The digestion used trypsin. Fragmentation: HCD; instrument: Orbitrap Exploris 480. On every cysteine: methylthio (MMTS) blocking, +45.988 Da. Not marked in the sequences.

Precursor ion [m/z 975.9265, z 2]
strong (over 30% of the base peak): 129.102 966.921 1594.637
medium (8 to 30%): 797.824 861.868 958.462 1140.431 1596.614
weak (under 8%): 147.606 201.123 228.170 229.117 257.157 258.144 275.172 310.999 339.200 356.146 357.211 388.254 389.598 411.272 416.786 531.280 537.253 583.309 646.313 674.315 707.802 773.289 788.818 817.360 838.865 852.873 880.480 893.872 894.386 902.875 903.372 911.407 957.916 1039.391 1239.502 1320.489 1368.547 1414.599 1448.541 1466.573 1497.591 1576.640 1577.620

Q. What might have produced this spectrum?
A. EVKPEEVTCSEHCLQK
P(correct): 0.99

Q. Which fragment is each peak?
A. 129.102 (y(1)-H2O) | 201.123 (a(2)) | 228.170 (internal VK) | 229.117 (b(2)) | 258.144 (y(2)-NH3) | 275.172 (y(2)) | 339.200 (b(3)-H2O) | 356.146 (internal PEE) | 357.211 (b(3)) | 388.254 (y(3)) | 537.253 (y(4)) | 583.309 (b(5)) | 674.315 (y(5)) | 707.802 (b(12) 2+) | 773.289 (b(13)-H2O 2+) | 788.818 (y(13)-H2O 2+) | 797.824 (y(13) 2+) | 852.873 (y(14)-H2O 2+) | 861.868 (y(14) 2+) | 893.872 (b(15)-H2O 2+) | 902.875 (b(15) 2+) | 903.372 (b(15) 2+ 13C) | 911.407 (y(15) 2+) | 966.921 (parent-H2O 2+) | 1039.391 (y(8)) | 1140.431 (y(9)) | 1239.502 (y(10)) | 1368.547 (y(11)) | 1414.599 (b(12)) | 1497.591 (y(12)) | 1576.640 (y(13)-H2O) | 1577.620 (y(13)-NH3) | 1594.637 (y(13))